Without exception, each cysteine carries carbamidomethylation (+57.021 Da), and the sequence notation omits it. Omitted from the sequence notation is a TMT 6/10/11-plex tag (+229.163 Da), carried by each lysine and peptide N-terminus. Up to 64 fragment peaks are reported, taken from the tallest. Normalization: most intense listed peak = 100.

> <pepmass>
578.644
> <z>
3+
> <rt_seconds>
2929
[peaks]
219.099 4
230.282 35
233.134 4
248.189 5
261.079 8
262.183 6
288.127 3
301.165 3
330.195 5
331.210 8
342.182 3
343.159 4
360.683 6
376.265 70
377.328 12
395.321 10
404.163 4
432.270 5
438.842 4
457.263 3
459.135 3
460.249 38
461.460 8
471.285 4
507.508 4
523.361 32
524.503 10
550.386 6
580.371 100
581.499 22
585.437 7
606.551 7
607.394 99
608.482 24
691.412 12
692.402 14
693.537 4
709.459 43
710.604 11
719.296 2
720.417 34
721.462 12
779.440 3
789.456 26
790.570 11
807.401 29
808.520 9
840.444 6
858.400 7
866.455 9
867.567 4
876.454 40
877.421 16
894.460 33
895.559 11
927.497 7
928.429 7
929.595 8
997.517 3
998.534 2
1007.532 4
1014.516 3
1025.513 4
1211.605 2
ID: TEFISSMEGFK
Certainty: confident
Modified residues: only the fixed ones
Chemical formula: C73[13C]8H126N14[15N]2O23S
Calculated monoisotopic mass: 1732.9112 Da
Matched intensity: 48%
Bond coverage: 9 of 10
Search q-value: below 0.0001
Protein: Gamma-glutamyl hydrolase (Ggh, Q9Z0L8)
Residues: 224-234
Taxon: Mus musculus
Neutral mass: 1732.910 Da
Stretches of unproven order: F3-I4
Peak annotations: 376.265 y1 +K, 523.361 y2 +F, 262.183 y2^2, 580.371 y3 +G, 840.444 y5 +ME, 927.497 y6 +S, 1014.516 y7 +S, 331.210 b1 +T, 460.249 b2 +E, 720.417 b4 +FI, 894.460 b6 +SS, 1025.513 b7 +M, 1211.605 b9 +EG, 691.412 y4-H2O, 692.402 y4-NH3, 997.517 y7-NH3, 789.456 b5-H2O, 876.454 b6-H2O, 1007.532 b7-H2O, 432.270 a2, 998.534 y7-NH3 M+1

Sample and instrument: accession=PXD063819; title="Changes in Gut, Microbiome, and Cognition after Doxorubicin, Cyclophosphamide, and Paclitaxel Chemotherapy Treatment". This one is from Mus musculus. The proteins were cleaved with trypsin. Instrument of acquisition: Orbitrap Eclipse.